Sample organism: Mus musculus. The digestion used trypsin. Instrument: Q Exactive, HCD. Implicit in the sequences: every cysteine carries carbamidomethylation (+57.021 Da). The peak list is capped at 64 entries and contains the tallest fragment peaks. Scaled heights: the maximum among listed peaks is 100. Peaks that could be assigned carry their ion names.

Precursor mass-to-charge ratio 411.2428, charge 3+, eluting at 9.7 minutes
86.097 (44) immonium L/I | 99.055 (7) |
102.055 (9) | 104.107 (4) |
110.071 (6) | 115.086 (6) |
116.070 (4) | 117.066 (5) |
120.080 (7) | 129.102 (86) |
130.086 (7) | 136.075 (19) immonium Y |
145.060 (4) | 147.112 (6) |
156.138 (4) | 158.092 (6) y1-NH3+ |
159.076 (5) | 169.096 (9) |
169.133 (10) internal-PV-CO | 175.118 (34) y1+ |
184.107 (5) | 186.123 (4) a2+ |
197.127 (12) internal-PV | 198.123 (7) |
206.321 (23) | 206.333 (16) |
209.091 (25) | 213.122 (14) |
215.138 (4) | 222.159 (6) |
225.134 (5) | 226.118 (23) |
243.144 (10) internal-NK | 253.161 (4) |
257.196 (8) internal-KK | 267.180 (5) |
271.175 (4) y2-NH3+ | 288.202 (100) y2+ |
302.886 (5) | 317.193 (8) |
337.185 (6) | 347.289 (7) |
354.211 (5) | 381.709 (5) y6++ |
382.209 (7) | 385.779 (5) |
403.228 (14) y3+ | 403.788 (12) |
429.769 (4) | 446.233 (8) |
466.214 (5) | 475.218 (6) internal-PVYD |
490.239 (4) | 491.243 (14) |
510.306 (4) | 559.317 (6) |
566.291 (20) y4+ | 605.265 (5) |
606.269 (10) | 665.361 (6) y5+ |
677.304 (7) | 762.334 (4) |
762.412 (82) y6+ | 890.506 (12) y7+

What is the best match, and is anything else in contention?
VNKKPVYDLR
Chance of being right: 0.99

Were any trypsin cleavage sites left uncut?
The sequence shows 1: after K3.

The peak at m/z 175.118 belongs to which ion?
You are looking at y1+ at m/z 175.118, which corresponds to the last residue (R), charge 1+.